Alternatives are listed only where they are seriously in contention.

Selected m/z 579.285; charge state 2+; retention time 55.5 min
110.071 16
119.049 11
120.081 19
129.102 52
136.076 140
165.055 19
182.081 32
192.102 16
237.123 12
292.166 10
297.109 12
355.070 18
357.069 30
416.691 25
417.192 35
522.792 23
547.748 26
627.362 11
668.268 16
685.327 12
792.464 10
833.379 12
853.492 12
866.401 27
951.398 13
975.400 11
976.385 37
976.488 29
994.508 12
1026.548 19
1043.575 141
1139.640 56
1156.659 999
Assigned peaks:
110.071: imm H
120.081: imm F
136.076: imm Y
182.081: y1
292.166: b2
297.109: y2
627.362: b5
668.268: y5
866.401: y7
976.488: b8
994.508: y8
ID: YKVVHSFDY, near certain
Calculated monoisotopic mass: 1156.5553 Da | Explained intensity: 17% | Backbone bonds with an ion: 6 of 8 | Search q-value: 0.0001 | Taxon: Homo sapiens | Residues the ladder does not order: S6-F7

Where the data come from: Source species: Homo sapiens. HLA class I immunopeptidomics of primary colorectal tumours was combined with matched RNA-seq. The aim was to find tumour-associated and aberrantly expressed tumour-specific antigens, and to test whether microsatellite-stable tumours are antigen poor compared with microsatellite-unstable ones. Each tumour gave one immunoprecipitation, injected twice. Sample conditions: material: primary tumor tissue (colon); clinical group: colorectal adenocarcinoma; extract: HLA class I peptides (W6/32 immunoprecipitation). Enzyme field: none; sample not digested. MS/MS acquired on Orbitrap Ascend.